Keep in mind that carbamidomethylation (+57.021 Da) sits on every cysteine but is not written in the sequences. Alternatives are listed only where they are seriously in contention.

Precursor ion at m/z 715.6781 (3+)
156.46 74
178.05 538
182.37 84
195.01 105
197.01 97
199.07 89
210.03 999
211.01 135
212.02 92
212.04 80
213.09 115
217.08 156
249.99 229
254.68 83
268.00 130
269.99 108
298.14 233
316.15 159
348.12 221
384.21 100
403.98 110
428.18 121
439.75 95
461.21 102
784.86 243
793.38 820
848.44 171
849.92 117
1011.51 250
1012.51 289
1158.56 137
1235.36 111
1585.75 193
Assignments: 793.38 [y13 2+], 1012.51 [y8 M+1], 1011.51 [y8], 784.86 [y13-NH3 2+], 298.14 [b3-H2O], 348.12 [int(SEM)], 1585.75 [y13], 848.44 [y7], 316.15 [b3], 428.18 [int(PDTN)], 849.92 [y14 2+], 461.21 [int(SEML)]
Peptide call: VSEMLPDTNFYEESSKLR
Confidence: 90%
Modifications: none; Precursor mass error: +1.3 ppm; Explained intensity: 44%; Observed mass: 2144.012 Da; Residues the ladder does not order: V1-E3, P6-F10, E12-R18

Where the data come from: Species listed for the study: Leishmania tarentolae and Trypanosoma cruzi cruzi. The digesting enzyme was trypsin. Mass spectrometer: Q Exactive.